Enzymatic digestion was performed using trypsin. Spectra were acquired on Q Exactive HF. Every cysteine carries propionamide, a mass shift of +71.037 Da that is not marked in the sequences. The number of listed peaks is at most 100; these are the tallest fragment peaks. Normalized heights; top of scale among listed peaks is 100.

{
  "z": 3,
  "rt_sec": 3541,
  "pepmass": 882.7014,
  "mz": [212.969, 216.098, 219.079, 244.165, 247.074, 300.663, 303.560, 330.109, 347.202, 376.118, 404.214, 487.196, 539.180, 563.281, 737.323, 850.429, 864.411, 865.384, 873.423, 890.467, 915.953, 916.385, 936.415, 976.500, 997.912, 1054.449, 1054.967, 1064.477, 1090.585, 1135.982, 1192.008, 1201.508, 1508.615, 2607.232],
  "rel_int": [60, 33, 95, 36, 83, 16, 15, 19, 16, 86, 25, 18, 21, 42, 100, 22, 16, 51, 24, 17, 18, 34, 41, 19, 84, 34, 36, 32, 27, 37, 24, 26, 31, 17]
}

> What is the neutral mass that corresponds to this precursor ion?
It is 2645.082 Da, since (m/z − 1.00728) × 3 gives that value.

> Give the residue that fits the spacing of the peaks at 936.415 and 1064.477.
Taking the difference yields 128.062, in agreement with glutamine (Q), residue mass 128.059.

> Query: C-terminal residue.
That is arginine (R).

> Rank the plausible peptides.
DMEYLYGEHWEEQAQCSEATR [near certain, 99%]

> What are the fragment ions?
219.079 (a2), 247.074 (b2), 347.202 (y3), 376.118 (b3), 487.196 (internal YGEH), 539.180 (b4), 563.281 (y5), 737.323 (y6), 865.384 (y7), 916.385 (y15 2+), 936.415 (y8), 997.912 (y16 2+), 1054.449 (y17 2+), 1064.477 (y9), 1135.982 (y18 2+), 1192.008 (y19-NH3 2+), 1508.615 (y12)